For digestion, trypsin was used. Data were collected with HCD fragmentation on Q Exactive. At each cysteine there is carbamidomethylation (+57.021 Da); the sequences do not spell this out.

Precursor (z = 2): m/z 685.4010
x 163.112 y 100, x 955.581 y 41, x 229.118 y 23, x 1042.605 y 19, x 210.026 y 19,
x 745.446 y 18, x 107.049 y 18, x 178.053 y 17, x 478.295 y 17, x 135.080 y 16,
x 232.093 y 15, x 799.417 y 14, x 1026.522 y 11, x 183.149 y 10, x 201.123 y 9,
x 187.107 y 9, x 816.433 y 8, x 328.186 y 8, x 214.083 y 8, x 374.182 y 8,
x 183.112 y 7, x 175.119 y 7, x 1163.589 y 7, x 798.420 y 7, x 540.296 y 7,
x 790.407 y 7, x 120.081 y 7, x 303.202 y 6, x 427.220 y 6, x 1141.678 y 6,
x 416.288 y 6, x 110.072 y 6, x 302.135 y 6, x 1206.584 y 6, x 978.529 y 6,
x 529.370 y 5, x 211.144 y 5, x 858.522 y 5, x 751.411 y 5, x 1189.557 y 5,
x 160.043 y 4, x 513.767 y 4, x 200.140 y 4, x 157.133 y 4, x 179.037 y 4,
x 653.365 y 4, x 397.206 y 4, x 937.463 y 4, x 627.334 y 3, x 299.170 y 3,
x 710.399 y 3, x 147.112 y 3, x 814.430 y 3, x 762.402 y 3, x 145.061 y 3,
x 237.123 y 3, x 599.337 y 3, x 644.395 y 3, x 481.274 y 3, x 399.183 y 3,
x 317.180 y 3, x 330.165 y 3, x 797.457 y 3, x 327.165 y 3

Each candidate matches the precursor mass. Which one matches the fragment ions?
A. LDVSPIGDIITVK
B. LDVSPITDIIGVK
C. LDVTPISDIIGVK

Selected: B, LDVSPITDIIGVK. How many b and y ions match? 9 for A, 13 for B and 9 for C.

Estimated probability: 99%
Annotated peaks:
* 147.112 = y1
* 201.123 = a2
* 229.118 = b2
* 302.135 = DVS internal
* 303.202 = y3
* 328.186 = b3
* 330.165 = ITD internal
* 397.206 = b4-H2O
* 416.288 = y4
* 427.220 = PITD internal
* 478.295 = y9++
* 529.370 = y5
* 644.395 = y6
* 745.446 = y7
* 858.522 = y8
* 955.581 = y9
* 1042.605 = y10
* 1141.678 = y11